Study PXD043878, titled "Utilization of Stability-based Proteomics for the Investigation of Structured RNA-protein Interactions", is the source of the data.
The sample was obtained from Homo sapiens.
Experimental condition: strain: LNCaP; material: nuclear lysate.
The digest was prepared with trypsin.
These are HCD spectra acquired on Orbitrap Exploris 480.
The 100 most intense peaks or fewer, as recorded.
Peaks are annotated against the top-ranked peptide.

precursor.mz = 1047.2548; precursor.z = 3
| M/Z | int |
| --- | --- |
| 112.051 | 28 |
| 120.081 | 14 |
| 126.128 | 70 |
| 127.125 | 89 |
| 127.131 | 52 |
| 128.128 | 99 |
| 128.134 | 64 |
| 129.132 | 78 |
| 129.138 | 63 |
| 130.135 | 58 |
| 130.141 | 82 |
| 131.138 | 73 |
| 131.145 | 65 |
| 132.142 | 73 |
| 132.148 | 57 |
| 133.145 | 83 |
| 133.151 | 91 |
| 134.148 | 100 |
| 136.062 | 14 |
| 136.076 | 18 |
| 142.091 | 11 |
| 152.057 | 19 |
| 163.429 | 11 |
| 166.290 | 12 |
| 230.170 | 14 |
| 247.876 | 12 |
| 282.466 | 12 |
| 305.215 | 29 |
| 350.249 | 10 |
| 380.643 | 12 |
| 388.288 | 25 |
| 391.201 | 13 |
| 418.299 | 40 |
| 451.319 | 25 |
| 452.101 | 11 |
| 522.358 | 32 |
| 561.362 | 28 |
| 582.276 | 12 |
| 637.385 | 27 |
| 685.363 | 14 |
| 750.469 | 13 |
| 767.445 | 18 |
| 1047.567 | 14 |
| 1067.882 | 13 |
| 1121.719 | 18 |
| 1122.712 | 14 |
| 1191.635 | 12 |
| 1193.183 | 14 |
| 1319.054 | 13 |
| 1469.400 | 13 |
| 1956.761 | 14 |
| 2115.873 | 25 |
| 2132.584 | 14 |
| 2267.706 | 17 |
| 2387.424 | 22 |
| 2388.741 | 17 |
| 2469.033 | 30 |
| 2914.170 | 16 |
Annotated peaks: 120.081 (imm. F) | 126.128 (reporter) | 127.125 (reporter) | 127.131 (reporter) | 128.128 (reporter) | 128.134 (reporter) | 129.132 (reporter) | 129.138 (reporter) | 130.135 (reporter) | 130.141 (reporter) | 131.138 (reporter) | 131.145 (reporter) | 132.142 (reporter) | 132.148 (reporter) | 133.145 (reporter) | 133.151 (reporter) | 134.148 (reporter) | 305.215 (cleaved tag) | 418.299 (b1) | 451.319 (y1) | 522.358 (y2) | 561.362 (b5 2+) | 637.385 (y3) | 750.469 (y4) | 767.445 (b9 2+) | 1121.719 (b5)
Match: (+304.21)-IK(+304.21)VGDPAEDFGTFFSAVIDAK(+304.21), 0.90
PTMs: a TMTpro tag on the N-terminus, a TMTpro tag on K2 and a TMTpro tag on K21
Molecular formula: C127[13C]21H230N26[15N]6O41
Monoisotopic mass: 3138.7423 Da
Cleavages seen: 7 of 20
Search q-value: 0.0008
Protein match: Delta-1-pyrroline-5-carboxylate dehydrogenase, mitochondrial (ALDH4A1, P30038)
Species: Homo sapiens